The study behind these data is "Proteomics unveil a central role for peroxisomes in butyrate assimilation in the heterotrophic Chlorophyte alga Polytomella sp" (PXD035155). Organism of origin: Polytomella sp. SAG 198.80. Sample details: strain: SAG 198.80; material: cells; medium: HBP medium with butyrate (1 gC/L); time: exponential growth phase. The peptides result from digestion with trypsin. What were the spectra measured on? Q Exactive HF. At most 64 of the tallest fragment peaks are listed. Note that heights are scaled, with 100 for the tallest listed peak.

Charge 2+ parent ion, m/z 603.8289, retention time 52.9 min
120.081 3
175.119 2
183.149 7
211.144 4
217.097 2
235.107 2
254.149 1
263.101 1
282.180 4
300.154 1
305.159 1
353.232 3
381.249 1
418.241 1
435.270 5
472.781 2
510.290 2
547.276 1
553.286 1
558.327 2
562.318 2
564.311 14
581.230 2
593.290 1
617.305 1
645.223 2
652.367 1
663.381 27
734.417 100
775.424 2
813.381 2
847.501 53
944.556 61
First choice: FDPLAVELFR (very high)
Modifications: none; Chemical formula: C58H87N13O15; Precursor mass error: -1.0 ppm; Bond coverage: 7 of 9; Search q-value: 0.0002; Source protein: Glycerol-3-phosphate acyltransferase, chloroplastic (PPAR00522_LOCUS18372, A0A7S0YPF3); Position in protein: 300-309
Assigned peaks:
120.081: immonium F
175.119: y1
183.149: internal PL-CO
211.144: internal PL
235.107: a2
263.101: b2
282.180: internal PLA
300.154: internal AVE
305.159: y2-NH3
381.249: internal PLAV
418.241: y3-NH3
435.270: y3
472.781: y8²⁺
510.290: internal PLAVE
564.311: y4
663.381: y5
734.417: y6
847.501: y7
944.556: y8